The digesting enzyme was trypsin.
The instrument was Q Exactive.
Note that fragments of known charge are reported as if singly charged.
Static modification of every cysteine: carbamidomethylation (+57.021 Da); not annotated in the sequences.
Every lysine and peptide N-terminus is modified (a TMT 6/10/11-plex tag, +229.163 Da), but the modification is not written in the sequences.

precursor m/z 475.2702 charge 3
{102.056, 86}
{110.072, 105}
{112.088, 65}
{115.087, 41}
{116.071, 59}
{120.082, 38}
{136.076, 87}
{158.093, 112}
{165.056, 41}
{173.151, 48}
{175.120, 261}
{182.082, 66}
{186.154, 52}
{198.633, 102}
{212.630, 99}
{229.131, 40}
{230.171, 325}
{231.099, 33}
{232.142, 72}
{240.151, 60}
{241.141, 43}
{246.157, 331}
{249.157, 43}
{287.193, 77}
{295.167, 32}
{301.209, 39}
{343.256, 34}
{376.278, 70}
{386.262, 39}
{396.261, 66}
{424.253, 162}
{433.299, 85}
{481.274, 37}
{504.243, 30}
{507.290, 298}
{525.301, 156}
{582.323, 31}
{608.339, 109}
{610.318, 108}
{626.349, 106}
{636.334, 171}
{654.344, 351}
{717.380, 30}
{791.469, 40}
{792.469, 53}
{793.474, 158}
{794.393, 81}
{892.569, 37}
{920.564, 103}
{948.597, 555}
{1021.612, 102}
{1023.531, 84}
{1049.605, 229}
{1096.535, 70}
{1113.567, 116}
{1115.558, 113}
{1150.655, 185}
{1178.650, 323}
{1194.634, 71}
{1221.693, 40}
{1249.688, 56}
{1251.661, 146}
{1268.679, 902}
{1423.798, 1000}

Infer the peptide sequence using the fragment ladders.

The precursor's neutral mass is 1422.789 Da, given m/z 475.2702 and charge 3+.

y ladder, read from the C-terminal end, beginning with water plus a proton (19.018):
y1 175.120: +156.102 = R
y2 246.157: +71.037 = A
y4 504.243: +258.086 = a gap consistent with E + E
Last y ion to whole peptide (MH+): 919.55 = residues not identified by this step

b ladder as read from the N-terminus, with a proton (1.007) as the base:
b1 287.193: +286.186 = G with the terminal +229.16
b? 920.564: +633.371 = residues not identified by this step
b? 1049.605: +129.041 = E
b? 1178.650: +129.045 = E
b? 1249.688: +71.038 = A
Subtract the last b ion from the whole peptide (MH+, less water): 156.10 = R

What the steps support is G[633.371]EEAR; they leave the rest open.

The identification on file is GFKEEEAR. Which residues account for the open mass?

- FK(+229.16)E: calculated 633.369, observed 633.371
The peptide's calculated mass is 1422.787 Da.

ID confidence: very strong
Identified fragments:
ion	m/z
parent	1423.798
y2	246.157
tag ion	230.171
b6	1178.650
y1	175.120
b5	1049.605
a6	1150.655
b5^2	525.301
y1-NH3	158.093
b4	920.564
a5	1021.612
imm(E)	102.056
b1	287.193
b3^2	396.261
imm(R-NH3)	112.088
b7	1249.688
a7	1221.693
y2-NH3	229.131
imm(F)	120.082
a4	892.569
y4	504.243